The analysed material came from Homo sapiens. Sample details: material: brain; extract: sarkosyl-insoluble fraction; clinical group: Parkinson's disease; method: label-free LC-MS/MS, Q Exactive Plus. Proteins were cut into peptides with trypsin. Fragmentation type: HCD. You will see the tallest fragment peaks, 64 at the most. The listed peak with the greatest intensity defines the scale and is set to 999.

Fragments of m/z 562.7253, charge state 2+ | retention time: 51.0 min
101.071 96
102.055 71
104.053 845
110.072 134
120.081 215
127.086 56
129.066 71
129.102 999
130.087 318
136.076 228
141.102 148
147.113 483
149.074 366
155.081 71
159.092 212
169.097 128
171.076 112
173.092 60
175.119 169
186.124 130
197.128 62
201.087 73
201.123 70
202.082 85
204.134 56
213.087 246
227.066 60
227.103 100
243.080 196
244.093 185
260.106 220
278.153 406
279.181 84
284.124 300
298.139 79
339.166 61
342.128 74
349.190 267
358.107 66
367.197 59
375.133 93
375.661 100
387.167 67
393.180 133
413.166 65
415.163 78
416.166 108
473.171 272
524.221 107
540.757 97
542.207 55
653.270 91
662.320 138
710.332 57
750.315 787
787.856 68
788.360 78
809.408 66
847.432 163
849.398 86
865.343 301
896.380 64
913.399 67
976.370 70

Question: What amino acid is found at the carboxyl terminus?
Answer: Lysine, written K.

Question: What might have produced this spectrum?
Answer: MQDPEMDMK
Conf.: 99%

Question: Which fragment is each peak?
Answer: Imm-Q = 101.07, Imm-E = 102.06, Imm-M = 104.05, y1-H2O = 129.10, y1-NH3 = 130.09, y1 = 147.11, b2-NH3 = 243.08, b2 = 260.11, y2 = 278.15, DPE internal = 342.13, b3-NH3 = 358.11, b3 = 375.13, y6^2 = 375.66, y3 = 393.18, DPEM internal = 473.17, y4 = 524.22, y5 = 653.27, y6 = 750.32, y7 = 865.34, y8-NH3 = 976.37